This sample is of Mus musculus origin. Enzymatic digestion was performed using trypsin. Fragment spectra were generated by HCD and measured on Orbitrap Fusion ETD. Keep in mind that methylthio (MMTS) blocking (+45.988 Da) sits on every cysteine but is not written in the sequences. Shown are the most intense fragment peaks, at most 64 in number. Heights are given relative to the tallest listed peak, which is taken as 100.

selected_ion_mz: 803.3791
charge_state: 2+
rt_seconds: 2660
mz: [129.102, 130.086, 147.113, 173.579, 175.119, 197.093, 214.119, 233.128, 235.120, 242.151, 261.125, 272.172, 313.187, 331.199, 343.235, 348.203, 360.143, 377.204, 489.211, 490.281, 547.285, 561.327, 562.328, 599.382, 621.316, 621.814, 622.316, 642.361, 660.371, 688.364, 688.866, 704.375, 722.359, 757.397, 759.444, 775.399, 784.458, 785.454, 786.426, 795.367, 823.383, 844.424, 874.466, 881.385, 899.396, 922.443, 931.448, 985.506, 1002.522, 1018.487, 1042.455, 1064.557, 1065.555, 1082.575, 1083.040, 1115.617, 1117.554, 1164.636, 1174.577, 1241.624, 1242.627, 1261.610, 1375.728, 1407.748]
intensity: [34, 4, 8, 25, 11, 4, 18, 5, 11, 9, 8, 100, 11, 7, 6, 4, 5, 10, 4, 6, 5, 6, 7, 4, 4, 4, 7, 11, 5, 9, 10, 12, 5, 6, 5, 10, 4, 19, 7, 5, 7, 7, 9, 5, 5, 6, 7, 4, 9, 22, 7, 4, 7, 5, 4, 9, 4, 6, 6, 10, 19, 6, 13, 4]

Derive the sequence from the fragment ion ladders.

At charge 2+, a precursor m/z of 803.3791 gives a neutral mass of 1604.744 Da.

y ladder as read from the C-terminus, with water plus a proton (19.018) as the base:
y1 175.119: +156.101 = R
y2 272.172: +97.053 = P
y? 642.361: +370.189 = a gap, not read here
y? 757.397: +115.036 = possibly D
y? 844.424: +87.027 = S
y? 931.448: +87.024 = S
y? 1018.487: +87.039 = S
y? 1117.554: +99.067 = V
y? 1174.577: +57.023 = G
y? 1261.610: +87.033 = S
Between the last y ion and the whole peptide (MH+): 344.14 = a gap, not read here

b fragments, read from the N-terminus, starting with one proton (1.007):
b2 214.119: +213.112 = a gap that fits G + R, or N + V (order open)
b? 489.211: +275.092 = a gap that fits M(+15.99) + Q (order open)

Given the precursor mass, the b ion at 214.119 and the y ion at 1261.610 break bonds that are 131.03 apart: M

Partial sequence: <213.112>MSGVSSS<115.036><370.189>PR.

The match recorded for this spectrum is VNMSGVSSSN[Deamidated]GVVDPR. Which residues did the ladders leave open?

213.112 Da is VN, whose residues add up to 213.111.
115.036 Da is N[Deamidated], whose residues add up to 115.027.
370.189 Da is GVVD, whose residues add up to 370.185.
Calculated mass 1604.746 Da; observed 1604.744 Da.

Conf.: very strong
What each peak is: 175.12 = y1, 197.09 = b2-17, 214.12 = b2, 272.17 = y2, 489.21 = b5, 642.36 = y6, 757.40 = y7, 844.42 = y8, 931.45 = y9, 1018.49 = y10, 1117.55 = y11, 1174.58 = y12, 1261.61 = y13